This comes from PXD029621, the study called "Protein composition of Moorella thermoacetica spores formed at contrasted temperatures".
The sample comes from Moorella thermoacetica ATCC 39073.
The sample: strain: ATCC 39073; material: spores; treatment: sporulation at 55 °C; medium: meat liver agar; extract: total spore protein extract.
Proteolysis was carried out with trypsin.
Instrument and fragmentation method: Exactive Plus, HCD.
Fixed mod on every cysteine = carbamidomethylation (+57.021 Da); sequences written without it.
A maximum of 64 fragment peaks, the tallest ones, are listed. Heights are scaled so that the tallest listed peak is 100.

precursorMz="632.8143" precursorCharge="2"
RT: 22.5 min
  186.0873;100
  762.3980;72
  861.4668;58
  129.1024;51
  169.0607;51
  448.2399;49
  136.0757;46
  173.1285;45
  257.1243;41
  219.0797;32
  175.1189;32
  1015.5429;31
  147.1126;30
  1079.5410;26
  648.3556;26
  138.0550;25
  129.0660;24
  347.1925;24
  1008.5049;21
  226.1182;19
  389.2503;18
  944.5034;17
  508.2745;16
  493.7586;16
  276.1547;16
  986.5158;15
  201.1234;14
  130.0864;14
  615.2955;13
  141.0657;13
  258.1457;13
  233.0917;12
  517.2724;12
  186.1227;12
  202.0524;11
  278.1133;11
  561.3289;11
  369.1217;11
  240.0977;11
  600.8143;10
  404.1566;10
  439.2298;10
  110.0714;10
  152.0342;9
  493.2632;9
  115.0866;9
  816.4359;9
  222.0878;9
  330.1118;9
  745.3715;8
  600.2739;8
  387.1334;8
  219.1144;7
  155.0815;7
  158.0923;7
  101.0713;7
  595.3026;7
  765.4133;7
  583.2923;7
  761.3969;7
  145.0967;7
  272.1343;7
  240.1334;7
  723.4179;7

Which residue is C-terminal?
Lysine, written K.

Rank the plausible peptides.
  GQAM(+15.99)VNSITAEK 0.99

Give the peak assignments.
101.0713 imm Q; 129.1024 y1-H2O; 130.0864 y1-NH3; 147.1126 y1; 158.0923 a2; 169.0607 b2-NH3; 173.1285 int(SI-CO); 186.0873 b2; 201.1234 int(SI); 219.0797 int(AM(+15.99)); 240.0977 b3-NH3; 257.1243 b3; 258.1457 y2-H2O; 276.1547 y2; 347.1925 y3; 387.1334 b4-NH3; 404.1566 b4; 439.2298 b5-CH4SO; 448.2399 y4; 561.3289 y5; 595.3026 y11-H2O++; 600.8143 precursor-CH4SO++; 648.3556 y6; 745.3715 y7-NH3; 762.3980 y7; 861.4668 y8; 944.5034 y9-CH4SO; 1008.5049 y9; 1015.5429 y10-CH4SO; 1079.5410 y10

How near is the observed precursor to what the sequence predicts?
Expected m/z 632.8137; deviation +0.9 ppm.

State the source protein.
5-methyltetrahydrofolate--homocysteine S-methyltransferase (Moth_2115, Q2RGN2), residues 91 to 102; number of other genes with the same peptide: 1.

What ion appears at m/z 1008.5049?
The annotation at m/z 1008.5049 is y9, which stands for the last 9 residues (MVNSITAEK), charge 1+.

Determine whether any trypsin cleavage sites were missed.
None present.